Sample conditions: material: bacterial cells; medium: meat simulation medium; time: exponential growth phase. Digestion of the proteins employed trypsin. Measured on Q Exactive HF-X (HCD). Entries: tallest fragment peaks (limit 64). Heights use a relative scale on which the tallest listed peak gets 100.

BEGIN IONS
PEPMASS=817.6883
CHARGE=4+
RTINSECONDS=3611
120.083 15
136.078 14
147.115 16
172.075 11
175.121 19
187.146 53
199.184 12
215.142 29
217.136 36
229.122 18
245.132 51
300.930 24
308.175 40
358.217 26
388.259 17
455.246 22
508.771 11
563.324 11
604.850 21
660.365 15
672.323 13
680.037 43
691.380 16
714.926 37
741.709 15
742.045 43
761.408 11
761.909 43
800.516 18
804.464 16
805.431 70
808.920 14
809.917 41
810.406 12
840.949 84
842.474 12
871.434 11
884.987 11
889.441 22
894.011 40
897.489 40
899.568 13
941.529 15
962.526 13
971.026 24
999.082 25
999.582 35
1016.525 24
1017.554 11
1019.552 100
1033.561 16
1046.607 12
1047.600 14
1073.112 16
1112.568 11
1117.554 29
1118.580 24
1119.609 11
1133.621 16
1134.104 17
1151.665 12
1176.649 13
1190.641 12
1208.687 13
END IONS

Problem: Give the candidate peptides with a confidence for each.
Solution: TLSSATEAQIDLPFIASGEQGPLHLQTSLSR (99%)

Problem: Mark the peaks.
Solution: y19(2+) = 1019.552, y16(2+) = 840.949, y15(2+) = 805.431, a2 = 187.146, y2-17 = 245.132, y19(3+) = 680.037, y14(2+) = 761.909, y17(2+) = 897.489, b2 = 215.142, b11 = 1117.554, y3-17 = 358.217, y18(2+) = 971.026, b9 = 889.441, y11(2+) = 604.850, y1 = 175.121, int. ID = 229.122, y7 = 804.464, y6 = 691.380, y21(2+) = 1133.621, y8 = 941.529, y12-17(2+) = 660.365, F immonium = 120.083, y11 = 1208.687, b7-18 = 672.323, y10 = 1151.665, y5 = 563.324, b9-18 = 871.434

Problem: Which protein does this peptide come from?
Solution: Chaperone protein DnaK (dnaK, A0AB35FWL2, Leuconostoc gelidum), residues 243 to 273; it is shared, with other genes numbering 1.

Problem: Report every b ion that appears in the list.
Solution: b2, b9 and b11.

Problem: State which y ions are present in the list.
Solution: y1, y5, y6, y7, y8, y10, y11, y14, y15, y16, y17, y18, y19 and y21.